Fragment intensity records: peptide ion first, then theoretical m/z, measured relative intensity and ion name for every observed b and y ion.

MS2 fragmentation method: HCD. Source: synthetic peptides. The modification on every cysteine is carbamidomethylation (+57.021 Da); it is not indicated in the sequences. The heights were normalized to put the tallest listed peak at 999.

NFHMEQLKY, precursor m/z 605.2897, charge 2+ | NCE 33
182.081 180 y1
262.119 60 b2
310.176 769 y2
330.134 20 b5^2+
394.163 50 b6^2+
399.178 999 b3
423.260 110 y3
474.734 400 y7^2+
514.753 10 b8^2+
530.218 340 b4
548.268 60 y8^2+
551.319 50 y4
659.261 509 b5
680.361 100 y5
787.319 749 b6
811.402 190 y6
900.403 280 b7
948.461 230 y7

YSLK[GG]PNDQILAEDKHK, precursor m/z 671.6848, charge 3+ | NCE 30
147.113 110 y1
251.103 200 b2
284.172 180 y2
364.187 60 b3
412.267 90 y3
420.732 70 y7^2+
466.727 50 b7^2+
477.274 20 y8^2+
527.294 70 y4
530.757 80 b8^2+
541.304 20 y9^2+
587.299 40 b9^2+
606.325 260 b4
655.839 40 y11^2+
656.336 160 y5
704.365 999 y12^2+
727.373 440 y6
817.420 50 b6
825.434 300 y13^2+
840.457 519 y7
881.976 90 y14^2+
925.492 90 y15^2+
932.447 20 b7
953.541 110 y8
1060.506 130 b8
1081.600 20 y9
1173.590 60 b9
1196.627 40 y10
1407.723 90 y12

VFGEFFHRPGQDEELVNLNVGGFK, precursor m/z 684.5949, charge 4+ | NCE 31
147.113 110 y1
247.144 80 b2
254.150 10 y5^2+
294.181 80 y2
304.166 40 b3
311.171 30 y6^2+
351.203 80 y3
367.713 10 y7^2+
408.224 400 y4
424.735 20 y8^2+
433.208 40 b4
507.293 220 y5
559.283 20 b9^2+
580.277 30 b5
595.332 10 y11^2+
621.336 470 y6
651.823 30 b11^2+
670.345 10 y18^3+
709.336 140 b12^2+
717.367 30 y13^2+
734.420 250 y7
768.390 20 y20^3+
773.857 150 b13^2+
781.396 20 y14^2+
811.405 20 y21^3+
838.379 999 b14^2+
848.462 539 y8
864.404 60 b7
879.435 20 y23^3+
894.921 559 b15^2+
936.484 20 y17^2+
944.455 150 b16^2+
947.531 70 y9
1001.476 170 b17^2+
1020.505 100 b8

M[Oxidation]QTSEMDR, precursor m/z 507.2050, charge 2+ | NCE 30
175.119 370 y1
276.101 320 b2
290.146 190 y2
377.149 50 b3
421.186 260 y3
550.229 140 y4
637.261 549 y5
738.309 999 y6
866.367 140 y7